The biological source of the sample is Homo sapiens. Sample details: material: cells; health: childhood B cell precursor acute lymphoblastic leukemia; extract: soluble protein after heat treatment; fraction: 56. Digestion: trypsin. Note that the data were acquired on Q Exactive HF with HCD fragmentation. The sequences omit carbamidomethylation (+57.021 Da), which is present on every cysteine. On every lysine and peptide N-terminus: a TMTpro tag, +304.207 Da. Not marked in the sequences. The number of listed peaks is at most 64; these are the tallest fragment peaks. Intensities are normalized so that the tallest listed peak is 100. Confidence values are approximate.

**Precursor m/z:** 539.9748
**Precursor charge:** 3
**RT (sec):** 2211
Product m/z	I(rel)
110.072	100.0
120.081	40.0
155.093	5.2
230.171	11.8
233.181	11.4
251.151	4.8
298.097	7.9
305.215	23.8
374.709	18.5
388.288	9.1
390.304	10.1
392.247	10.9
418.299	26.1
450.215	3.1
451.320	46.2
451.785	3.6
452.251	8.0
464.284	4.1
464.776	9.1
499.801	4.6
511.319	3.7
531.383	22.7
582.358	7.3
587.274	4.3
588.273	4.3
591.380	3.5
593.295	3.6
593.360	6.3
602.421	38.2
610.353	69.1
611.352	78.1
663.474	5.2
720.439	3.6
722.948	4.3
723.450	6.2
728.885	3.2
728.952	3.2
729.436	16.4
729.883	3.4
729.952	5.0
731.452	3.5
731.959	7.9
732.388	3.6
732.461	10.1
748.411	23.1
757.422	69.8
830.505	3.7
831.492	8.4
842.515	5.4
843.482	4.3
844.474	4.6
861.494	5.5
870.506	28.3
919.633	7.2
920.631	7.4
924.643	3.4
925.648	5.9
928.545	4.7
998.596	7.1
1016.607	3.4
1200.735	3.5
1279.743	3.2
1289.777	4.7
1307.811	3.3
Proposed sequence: SFAFLHCK (0.99)
Monoisotopic mass: 1616.8994 Da; Explained intensity: 63%; Bonds covered: 6 of 7; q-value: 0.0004; Taxon: Homo sapiens; Measured neutral mass: 1616.903 Da; Order not fixed by the main ion series: F2-A3
Peak annotations: 451.320 (y1), 611.352 (y2), 748.411 (y3), 374.709 (y3++), 861.494 (y4), 392.247 (b1), 610.353 (b3), 757.422 (b4), 870.506 (b5), 843.482 (y4-H2O), 844.474 (y4-NH3), 511.319 (a2), 582.358 (a3), 842.515 (a5), 251.151 (internal-LH), 298.097 (internal-HC), 110.072 (immonium H), 120.081 (immonium F), 305.215 (whole tag)